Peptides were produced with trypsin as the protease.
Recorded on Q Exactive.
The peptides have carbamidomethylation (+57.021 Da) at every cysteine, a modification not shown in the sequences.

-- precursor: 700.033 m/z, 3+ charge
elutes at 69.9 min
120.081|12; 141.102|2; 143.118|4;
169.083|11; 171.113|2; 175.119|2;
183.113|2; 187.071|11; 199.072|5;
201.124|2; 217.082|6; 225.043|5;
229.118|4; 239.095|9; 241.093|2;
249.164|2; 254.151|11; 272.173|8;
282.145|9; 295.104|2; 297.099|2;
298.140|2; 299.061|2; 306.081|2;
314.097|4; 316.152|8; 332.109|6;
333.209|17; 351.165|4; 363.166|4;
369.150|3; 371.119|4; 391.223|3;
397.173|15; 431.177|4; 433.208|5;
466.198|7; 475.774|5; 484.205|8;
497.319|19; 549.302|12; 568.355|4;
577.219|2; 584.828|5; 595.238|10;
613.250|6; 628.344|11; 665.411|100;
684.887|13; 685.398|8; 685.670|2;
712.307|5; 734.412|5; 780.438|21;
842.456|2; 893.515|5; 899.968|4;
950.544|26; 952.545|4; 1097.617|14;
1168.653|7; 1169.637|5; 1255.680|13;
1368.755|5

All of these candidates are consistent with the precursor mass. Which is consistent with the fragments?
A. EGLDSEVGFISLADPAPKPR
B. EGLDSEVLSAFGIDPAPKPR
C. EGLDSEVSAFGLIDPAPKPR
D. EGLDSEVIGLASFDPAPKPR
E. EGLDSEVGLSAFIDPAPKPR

Selected: B, EGLDSEVLSAFGIDPAPKPR. Matches (b and y ions) = 14 for A, 23 for B, 15 for C, 16 for D and 15 for E.

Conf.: near certain, 99%
Annotation:
175.119: y1
272.173: y2
497.319: y4
249.164: y4 2+
568.355: y5
665.411: y6
333.209: y6 2+
780.438: y7
893.515: y8
950.544: y9
475.774: y9 2+
1097.617: y10
549.302: y10 2+
1168.653: y11
584.828: y11 2+
1255.680: y12
628.344: y12 2+
1368.755: y13
684.887: y13 2+
734.412: y14 2+
842.456: y16 2+
899.968: y17 2+
187.071: b2
282.145: b3-H2O
397.173: b4-H2O
484.205: b5-H2O
613.250: b6-H2O
712.307: b7-H2O
143.118: internal-GL-CO
171.113: internal-GL
183.113: internal-LS-H2O
199.072: internal-SE-H2O
201.124: internal-LS
217.082: internal-SE
229.118: internal-LD
298.140: internal-LDS-H2O
314.097: internal-DSE-H2O
316.152: internal-LDS
332.109: internal-DSE
363.166: internal-SAFG
431.177: internal-DSEV
433.208: internal-FGID
120.081: F immonium